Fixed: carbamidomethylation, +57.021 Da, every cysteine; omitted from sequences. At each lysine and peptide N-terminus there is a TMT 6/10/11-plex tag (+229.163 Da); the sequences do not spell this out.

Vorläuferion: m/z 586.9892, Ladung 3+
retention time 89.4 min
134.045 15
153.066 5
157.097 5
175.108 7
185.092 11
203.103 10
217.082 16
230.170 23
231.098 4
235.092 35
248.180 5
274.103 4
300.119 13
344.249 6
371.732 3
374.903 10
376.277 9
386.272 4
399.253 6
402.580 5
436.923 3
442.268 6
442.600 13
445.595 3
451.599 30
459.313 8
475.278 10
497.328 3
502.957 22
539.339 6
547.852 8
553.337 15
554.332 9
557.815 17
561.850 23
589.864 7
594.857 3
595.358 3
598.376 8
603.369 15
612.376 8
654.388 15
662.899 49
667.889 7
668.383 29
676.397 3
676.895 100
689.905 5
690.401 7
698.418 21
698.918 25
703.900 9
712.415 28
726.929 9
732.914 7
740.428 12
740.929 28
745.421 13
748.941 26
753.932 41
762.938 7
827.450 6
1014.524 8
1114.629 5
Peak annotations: 134.05 = y1, 235.09 = y2, 386.27 = b1, 497.33 = b7(2+), 561.85 = b8(2+), 612.38 = b9(2+), 676.90 = b10(2+), 712.42 = b11(2+), 762.94 = b12(2+), 217.08 = y2-H2O, 553.34 = b8-NH3(2+), 603.37 = b9-H2O(2+), 667.89 = b10-H2O(2+), 668.38 = b10-NH3(2+), 703.90 = b11-NH3(2+), 753.93 = b12-H2O(2+), 175.11 = int TT-CO, 185.09 = int TT-H2O, 203.10 = int TT, 231.10 = int ET, 230.17 = cleaved tag
Best match: RLIRGPAETEATTD
Posterior probability: 99%
Mods: only the fixed ones
Molecular formula: C71[13C]4H128N21[15N]O26
Monoisotopic mass: 1757.9475 Da
Bonds covered: 8 of 13
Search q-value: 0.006
From protein: Twinfilin-1 (TWF1, Q12792)
Species: Homo sapiens
Measured neutral mass: 1757.946 Da
Order not shown by the fragments: L2-A7

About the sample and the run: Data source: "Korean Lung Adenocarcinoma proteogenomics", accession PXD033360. The sample was prepared from Homo sapiens. The sample was digested using trypsin. The mass spectrometer used was Q Exactive, with HCD as the fragmentation method.